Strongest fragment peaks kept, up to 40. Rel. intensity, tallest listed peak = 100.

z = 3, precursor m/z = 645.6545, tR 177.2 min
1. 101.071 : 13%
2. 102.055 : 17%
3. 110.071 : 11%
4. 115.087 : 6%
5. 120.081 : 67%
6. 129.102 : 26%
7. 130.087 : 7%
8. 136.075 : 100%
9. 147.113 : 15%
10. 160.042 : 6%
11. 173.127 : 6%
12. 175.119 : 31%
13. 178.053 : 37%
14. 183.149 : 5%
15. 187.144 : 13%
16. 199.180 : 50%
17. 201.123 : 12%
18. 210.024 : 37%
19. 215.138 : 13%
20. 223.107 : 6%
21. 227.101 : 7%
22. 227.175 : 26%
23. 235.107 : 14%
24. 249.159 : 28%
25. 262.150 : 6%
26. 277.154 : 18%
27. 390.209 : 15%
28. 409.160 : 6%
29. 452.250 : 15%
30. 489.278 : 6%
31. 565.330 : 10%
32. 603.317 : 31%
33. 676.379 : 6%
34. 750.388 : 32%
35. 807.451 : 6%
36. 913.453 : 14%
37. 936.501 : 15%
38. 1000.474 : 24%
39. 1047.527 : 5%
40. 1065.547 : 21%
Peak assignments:
101.07  immonium Q
102.06  immonium E
120.08  immonium F
136.08  immonium Y
173.13  int IS-28
175.12  y1
201.12  int IS
249.16  a2
262.15  y2
277.15  b2
390.21  y3
489.28  y4
603.32  y5
750.39  y6
913.45  y7
1000.47  y8
Proposed peptide: YLISTEEVSYFNVQSR (confident, 99%)
Modified residues: none; Molecular formula: C87H131N21O29; Mass error: -0.3 ppm; Share of listed intensity explained: 54%; Source protein: Titin (TTN, Q8WZ42); Protein positions: 4211-4226; Species: Homo sapiens; Measured neutral mass: 1933.942 Da; Order not shown by the fragments: Y1-L2, I3-V8
Probably co-isolated: LLEEEIIAFSK, charge 2, m/z 646.36; its peaks: y1 147.11, b2 227.18, y4 452.25, y5 565.33, y8 936.50, y9 1065.55

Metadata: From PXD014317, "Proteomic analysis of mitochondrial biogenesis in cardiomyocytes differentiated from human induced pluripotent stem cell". Organisms in this study: Homo sapiens and Mus musculus. Sample conditions: material: iPSC-derived cardiomyocytes; time: day 105 of differentiation; extract: mitochondria-enriched protein extract. The protein sample was treated with trypsin for digestion. Mass spectrometer: Q Exactive.